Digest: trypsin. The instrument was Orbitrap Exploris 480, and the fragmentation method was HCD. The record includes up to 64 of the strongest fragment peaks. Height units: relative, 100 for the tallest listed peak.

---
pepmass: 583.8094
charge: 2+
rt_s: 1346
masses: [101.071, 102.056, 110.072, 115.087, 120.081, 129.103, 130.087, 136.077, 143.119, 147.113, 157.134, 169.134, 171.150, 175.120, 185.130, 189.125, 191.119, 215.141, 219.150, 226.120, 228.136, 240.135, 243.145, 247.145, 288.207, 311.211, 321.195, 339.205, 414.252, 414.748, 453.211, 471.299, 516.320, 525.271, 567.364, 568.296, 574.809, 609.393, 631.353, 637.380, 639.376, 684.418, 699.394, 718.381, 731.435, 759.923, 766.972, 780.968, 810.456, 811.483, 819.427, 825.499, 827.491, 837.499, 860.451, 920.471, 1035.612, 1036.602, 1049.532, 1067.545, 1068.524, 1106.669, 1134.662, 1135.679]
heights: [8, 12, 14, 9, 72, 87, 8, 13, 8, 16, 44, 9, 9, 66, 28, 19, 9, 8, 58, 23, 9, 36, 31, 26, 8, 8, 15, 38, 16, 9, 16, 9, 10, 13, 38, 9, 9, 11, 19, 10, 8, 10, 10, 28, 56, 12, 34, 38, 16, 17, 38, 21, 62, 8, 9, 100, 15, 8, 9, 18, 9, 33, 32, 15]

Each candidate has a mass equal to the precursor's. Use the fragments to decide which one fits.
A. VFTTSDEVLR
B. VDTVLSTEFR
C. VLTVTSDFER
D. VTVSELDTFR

A = VFTTSDEVLR. Counting the matched b and y ions gives 9 for A, 2 for B, 2 for C and 2 for D.

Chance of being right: 99%
What each peak is: imm E at 102.056; imm F at 120.081; y_1 at 175.120; a_2 at 219.150; b_2 at 247.145; y_2 at 288.207; y_4 at 516.320; y_9-H2O^2+ at 525.271; precursor-H2O^2+ at 574.809; y_5 at 631.353; y_6 at 718.381; y_7 at 819.427; y_8 at 920.471; y_9-H2O at 1049.532; y_9 at 1067.545